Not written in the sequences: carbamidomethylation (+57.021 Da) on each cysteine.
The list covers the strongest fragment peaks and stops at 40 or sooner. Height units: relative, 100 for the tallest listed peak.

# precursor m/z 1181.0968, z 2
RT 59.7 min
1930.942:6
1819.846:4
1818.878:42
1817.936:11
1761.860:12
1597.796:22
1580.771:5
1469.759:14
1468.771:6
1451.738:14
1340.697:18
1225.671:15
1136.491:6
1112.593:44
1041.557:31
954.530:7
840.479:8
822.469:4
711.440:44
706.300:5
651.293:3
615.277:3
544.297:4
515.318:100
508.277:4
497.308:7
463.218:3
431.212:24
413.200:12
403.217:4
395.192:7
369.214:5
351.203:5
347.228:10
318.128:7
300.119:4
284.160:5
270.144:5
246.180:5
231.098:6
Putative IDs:
- LSTEIGYEQDIASNEPVPATVK [99%]
Molecular formula: C103H165N25O38
Calculated mass: 2360.1747 Da
Precursor mass error: +1.8 ppm
Bond coverage: 14 of 21
Species: Sordaria macrospora
Measured neutral mass: 2360.179 Da
Fragment assignments: 246.180 y2, 347.228 y3, 515.318 y5, 711.440 y7, 840.479 y8, 954.530 y9, 1041.557 y10, 1112.593 y11, 1225.671 y12, 1340.697 y13, 1468.771 y14, 1597.796 y15, 1930.942 y18, 431.212 b4, 544.297 b5, 1136.491 b10, 497.308 y5-H2O, 822.469 y8-H2O, 1451.738 y14-NH3, 1580.771 y15-NH3, 284.160 b3-H2O, 413.200 b4-H2O, 403.217 a4, 231.098 internal TE, 270.144 internal PAT, 300.119 internal STE-H2O, 318.128 internal STE, 369.214 internal VPAT, 463.218 internal EIGY

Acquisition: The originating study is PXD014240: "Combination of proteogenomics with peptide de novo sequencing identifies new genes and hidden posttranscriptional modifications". The sample originates from Sordaria macrospora. The sample: strain: R19027 (wild type); genotype: wild type; genome: PRJNA391581; material: mycelium; time: 7 days; medium: BMM liquid medium; method: trypsin digestion, pH 8. Enzyme used for proteolysis: trypsin.